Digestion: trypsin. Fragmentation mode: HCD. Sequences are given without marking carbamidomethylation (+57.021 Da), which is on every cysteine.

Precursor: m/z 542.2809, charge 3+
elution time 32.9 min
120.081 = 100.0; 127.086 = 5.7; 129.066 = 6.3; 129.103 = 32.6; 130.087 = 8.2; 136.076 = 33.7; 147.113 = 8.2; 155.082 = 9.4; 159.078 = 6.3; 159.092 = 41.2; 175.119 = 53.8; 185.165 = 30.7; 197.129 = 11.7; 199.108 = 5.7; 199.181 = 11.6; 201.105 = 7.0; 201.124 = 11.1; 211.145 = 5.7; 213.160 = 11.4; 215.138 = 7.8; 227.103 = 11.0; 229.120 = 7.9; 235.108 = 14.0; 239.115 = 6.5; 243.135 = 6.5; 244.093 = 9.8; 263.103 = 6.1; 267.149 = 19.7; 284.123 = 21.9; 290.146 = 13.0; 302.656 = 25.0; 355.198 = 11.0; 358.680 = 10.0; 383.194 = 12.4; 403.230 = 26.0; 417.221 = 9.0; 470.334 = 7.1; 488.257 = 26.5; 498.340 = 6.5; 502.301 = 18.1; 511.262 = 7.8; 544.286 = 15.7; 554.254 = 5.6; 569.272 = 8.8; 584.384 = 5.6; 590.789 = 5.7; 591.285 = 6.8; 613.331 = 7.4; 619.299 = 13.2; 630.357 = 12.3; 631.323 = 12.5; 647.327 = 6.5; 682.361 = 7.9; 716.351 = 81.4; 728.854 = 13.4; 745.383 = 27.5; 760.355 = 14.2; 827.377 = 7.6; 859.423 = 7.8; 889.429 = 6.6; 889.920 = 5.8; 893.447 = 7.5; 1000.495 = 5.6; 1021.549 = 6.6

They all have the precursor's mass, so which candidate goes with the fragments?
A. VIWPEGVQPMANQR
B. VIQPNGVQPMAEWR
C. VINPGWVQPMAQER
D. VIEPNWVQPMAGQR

Best fit: A
Totals of matched b and y ions: 9 for A, 2 for B, 3 for C and 2 for D.

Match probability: 99%
Fragment assignments:
- 159.092: Imm-W
- 175.119: y1
- 185.165: a2
- 213.160: b2
- 284.123: internal PEG
- 358.680: y6²⁺
- 383.194: internal PEGV
- 417.221: y3
- 488.257: y4
- 619.299: y5
- 682.361: b6
- 716.351: y6
- 827.377: y7-NH3
- 1000.495: y9